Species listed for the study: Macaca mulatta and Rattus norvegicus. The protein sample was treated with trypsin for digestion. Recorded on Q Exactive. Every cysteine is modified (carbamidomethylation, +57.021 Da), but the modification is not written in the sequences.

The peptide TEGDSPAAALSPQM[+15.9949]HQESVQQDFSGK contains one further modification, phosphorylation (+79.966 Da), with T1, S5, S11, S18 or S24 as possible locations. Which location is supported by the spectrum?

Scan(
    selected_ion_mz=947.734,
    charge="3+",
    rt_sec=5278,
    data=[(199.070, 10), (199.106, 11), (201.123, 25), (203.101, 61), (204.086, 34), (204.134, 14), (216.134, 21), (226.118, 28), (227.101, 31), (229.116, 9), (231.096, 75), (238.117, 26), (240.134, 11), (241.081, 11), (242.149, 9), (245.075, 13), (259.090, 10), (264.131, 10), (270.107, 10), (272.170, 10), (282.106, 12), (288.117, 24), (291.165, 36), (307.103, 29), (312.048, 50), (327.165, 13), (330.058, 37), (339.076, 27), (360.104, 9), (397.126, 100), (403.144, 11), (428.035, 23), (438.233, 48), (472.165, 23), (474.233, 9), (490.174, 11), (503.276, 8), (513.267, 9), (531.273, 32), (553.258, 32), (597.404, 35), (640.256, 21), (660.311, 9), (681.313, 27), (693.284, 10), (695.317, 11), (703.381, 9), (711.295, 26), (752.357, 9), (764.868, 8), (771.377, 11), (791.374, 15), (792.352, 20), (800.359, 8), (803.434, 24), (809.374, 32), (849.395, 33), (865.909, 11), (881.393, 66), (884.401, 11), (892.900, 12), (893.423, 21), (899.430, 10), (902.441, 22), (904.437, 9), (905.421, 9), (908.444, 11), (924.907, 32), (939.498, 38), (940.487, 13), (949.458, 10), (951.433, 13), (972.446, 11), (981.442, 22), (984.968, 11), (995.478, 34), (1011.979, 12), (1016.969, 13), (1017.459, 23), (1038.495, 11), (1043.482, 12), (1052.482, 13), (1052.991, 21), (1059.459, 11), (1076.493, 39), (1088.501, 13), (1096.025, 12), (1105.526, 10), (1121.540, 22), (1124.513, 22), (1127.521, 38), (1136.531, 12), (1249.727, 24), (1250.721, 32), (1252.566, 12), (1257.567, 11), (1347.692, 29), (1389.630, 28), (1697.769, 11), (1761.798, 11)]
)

b2 at 231.096, b3 at 288.117 and b4 at 403.144: consistent with S5, not with T1. A fit to y16²⁺ at 924.907, y17²⁺ at 981.442 and y18²⁺ at 1016.969 is obtained with S5 and not with S11. Fits S5, not S18: y15²⁺ at 881.393, y16²⁺ at 924.907 and y9 at 995.478. The residue carrying it is S5: TEGDS[+79.9663]PAAALSPQM[+15.9949]HQESVQQDFSGK.

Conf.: high
Not ruled out: TEGDSPAAALS[+79.9663]PQM[+15.9949]HQESVQQDFSGK (very low)
Interpreted peaks for the leading candidate:
| m/z | ion |
|---|---|
| 231.096 | b2 |
| 881.393 | y15²⁺ |
| 203.101 | a2 |
| 438.233 | y4 |
| 1127.521 | y21-H2O²⁺ |
| 291.165 | y3 |
| 995.478 | y9 |
| 849.395 | y15-CH4SO²⁺ |
| 924.907 | y16²⁺ |
| 553.258 | y5 |
| 809.374 | y7 |
| 1389.630 | y12 |
| 681.313 | y6 |
| 711.295 | b8-H3PO4 |
| 288.117 | b3 |
| 472.165 | b5-H3PO4 |
| 981.442 | y17²⁺ |
| 1124.513 | y10 |
| 1052.991 | y19²⁺ 13C |
| 640.256 | b7-H3PO4 |
| 792.352 | y7-NH3 |
| 204.134 | y2 |
| 1016.969 | y18²⁺ |
| 1052.482 | y19²⁺ |
| 1043.482 | y19-H2O²⁺ |
| 1136.531 | y21²⁺ |
| 1252.566 | y11 |
| 972.446 | y17-H2O²⁺ |
| 240.134 | internal-PAA |
| 695.317 | y12²⁺ |
| 1697.769 | y15-CH4SO |
| 908.444 | y8 |
| 984.968 | y18-CH4SO²⁺ |
| 403.144 | b4 |
| 270.107 | b3-H2O |